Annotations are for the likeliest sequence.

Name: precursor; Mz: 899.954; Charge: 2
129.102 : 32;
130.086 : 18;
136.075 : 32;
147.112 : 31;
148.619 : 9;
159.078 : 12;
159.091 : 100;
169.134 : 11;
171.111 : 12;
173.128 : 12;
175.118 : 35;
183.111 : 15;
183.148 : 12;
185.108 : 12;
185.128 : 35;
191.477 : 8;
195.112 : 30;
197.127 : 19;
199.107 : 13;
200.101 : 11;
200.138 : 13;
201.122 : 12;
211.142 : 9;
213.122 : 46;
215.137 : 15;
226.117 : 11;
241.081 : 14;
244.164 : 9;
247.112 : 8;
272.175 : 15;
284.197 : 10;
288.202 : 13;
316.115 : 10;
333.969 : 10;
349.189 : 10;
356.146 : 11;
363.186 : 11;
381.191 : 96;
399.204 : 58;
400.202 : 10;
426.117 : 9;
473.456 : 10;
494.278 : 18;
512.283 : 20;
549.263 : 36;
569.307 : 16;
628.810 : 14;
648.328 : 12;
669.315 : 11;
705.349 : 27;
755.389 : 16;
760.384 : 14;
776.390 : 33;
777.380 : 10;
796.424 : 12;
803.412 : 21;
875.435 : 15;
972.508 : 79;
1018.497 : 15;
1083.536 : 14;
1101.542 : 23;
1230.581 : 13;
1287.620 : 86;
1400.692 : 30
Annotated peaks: 147.112 y1, 363.186 y3, 549.263 y4, 648.328 y5, 705.349 y6, 776.390 y7, 972.508 y9, 1101.542 y10, 1230.581 y11, 1287.620 y12, 1400.692 y13, 213.122 b2, 399.204 b3, 512.283 b4, 569.307 b5, 129.102 y1-H2O, 130.086 y1-NH3, 1083.536 y10-H2O, 195.112 b2-H2O, 381.191 b3-H2O, 494.278 b4-H2O, 185.128 a2, 169.134 internal PV-CO, 171.111 internal LG, 197.127 internal PV, 316.115 internal GEE, 356.146 internal EEP, 159.091 immonium W
Call: (+26)-VSWLGEEPVAGVWSEK (prob. 0.85); or something unlisted (prob. 0.15)
Theoretical neutral mass: 1797.8938 Da
Explained intensity: 66%
Bonds covered: 12 of 15
Taxon: Mus musculus
Neutral mass: 1797.893 Da

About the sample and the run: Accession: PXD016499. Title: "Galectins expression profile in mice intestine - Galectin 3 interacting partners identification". The analysed material came from Mus musculus. Digestion enzyme: trypsin. Spectra were acquired by HCD fragmentation.